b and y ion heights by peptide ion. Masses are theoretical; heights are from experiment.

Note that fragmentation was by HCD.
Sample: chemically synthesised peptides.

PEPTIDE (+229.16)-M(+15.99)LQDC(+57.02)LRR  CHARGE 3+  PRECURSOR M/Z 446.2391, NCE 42
175.12:76 y(1)
222.66:6 y(3)++
302.67:100 y(4)++
331.22:4 y(2)
360.18:6 y(5)++
377.21:20 b(1)
424.21:12 y(6)++
480.76:23 y(7)++
490.29:5 b(2)
604.33:5 y(4)
719.36:3 y(5)
847.42:2 y(6)
960.50:4 y(7)

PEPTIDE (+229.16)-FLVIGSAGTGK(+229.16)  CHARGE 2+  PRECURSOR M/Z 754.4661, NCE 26
376.28:7 y(1)
377.24:39 b(1)
433.30:17 y(2)
460.27:1 y(8)++
490.32:54 b(2)
534.34:9 y(3)
566.35:1 y(10)++
589.39:93 b(3)
591.37:35 y(4)
662.40:20 y(5)
702.48:78 b(4)
749.44:22 y(6)
759.50:19 b(5)
806.46:100 y(7)
846.53:15 b(6)
917.57:17 b(7)
919.54:66 y(8)
974.59:5 b(8)
1018.61:33 y(9)
1075.63:7 b(9)
1131.69:24 y(10)

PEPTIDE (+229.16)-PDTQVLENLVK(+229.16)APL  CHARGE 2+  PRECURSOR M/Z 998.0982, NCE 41
229.15:11 y(2)
442.25:100 b(2)
543.30:26 b(3)
657.45:29 y(4)
671.36:76 b(4)
756.52:8 y(5)
770.42:61 b(5)
848.51:40 b(11)++
869.60:4 y(6)
883.51:40 b(6)
884.02:8 b(12)++
1012.55:29 b(7)
1126.59:44 b(8)
1239.68:21 b(9)
1338.75:12 b(10)

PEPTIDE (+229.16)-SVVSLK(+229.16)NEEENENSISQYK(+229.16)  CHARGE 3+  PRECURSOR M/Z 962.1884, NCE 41
317.20:100 b(1)
376.28:51 y(1)
416.27:76 b(2)
515.34:52 b(3)
536.86:6 b(6)++
539.34:31 y(2)
593.88:5 b(7)++
602.37:57 b(4)
658.40:7 b(8)++
667.40:9 y(3)
715.46:14 b(5)
722.92:6 b(9)++
754.43:22 y(4)
787.45:5 b(10)++
844.47:6 b(11)++
867.51:5 y(5)
908.99:3 b(12)++
954.55:4 y(6)
966.01:2 b(13)++
1068.59:2 y(7)
1072.71:2 b(6)
1173.61:2 b(17)++
1186.76:3 b(7)
1311.67:1 y(9)
1315.80:2 b(8)

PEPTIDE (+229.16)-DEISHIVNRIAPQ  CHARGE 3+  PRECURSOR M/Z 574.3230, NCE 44
147.08:31 y(1)
244.13:64 y(2)
315.17:7 y(3)
345.20:44 b(1)
406.21:27 b(5)++
462.75:6 b(6)++
474.24:100 b(2)
512.29:3 b(7)++
569.31:2 b(8)++
584.35:3 y(5)
587.32:53 b(3)
647.36:17 b(9)++
674.36:81 b(4)
698.39:15 y(6)
703.90:4 b(10)++
797.46:40 y(7)
811.41:11 b(5)
910.55:20 y(8)
924.50:2 b(6)
1023.57:1 b(7)
1047.61:2 y(9)

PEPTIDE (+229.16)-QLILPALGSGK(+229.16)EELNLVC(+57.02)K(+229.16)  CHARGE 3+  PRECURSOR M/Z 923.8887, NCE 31
358.23:24 b(1)
376.28:12 y(1)
471.31:28 b(2)
536.31:16 y(2)
584.40:40 b(3)
635.37:8 y(3)
697.48:52 b(4)
748.46:4 y(4)
769.00:8 b(11)++
824.48:4 y(10)++
833.52:8 b(12)++
862.50:8 y(5)
865.57:4 b(6)
867.99:8 y(11)++
896.51:16 y(12)++
898.04:12 b(13)++
953.05:8 y(13)++
954.58:8 b(14)++
975.59:8 y(6)
1011.60:8 b(15)++
1037.09:100 y(15)++
1068.15:12 b(16)++
1093.63:36 y(16)++
1104.63:4 y(7)
1117.68:12 b(17)++
1150.18:20 y(17)++
1197.70:4 b(18)++
1206.72:24 y(18)++
1233.67:4 y(8)

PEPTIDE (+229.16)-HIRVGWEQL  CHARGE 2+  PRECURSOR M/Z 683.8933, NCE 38
132.10:13 y(1)
260.16:14 y(2)
367.23:53 b(1)
389.20:3 y(3)
396.76:10 b(5)++
480.31:24 b(2)
489.80:20 b(6)++
554.32:100 b(7)++
618.35:62 b(8)++
636.41:8 b(3)
731.37:2 y(6)
735.48:2 b(4)
792.50:7 b(5)
887.47:23 y(7)
978.58:8 b(6)
1000.56:27 y(8)
1107.63:14 b(7)
1235.68:2 b(8)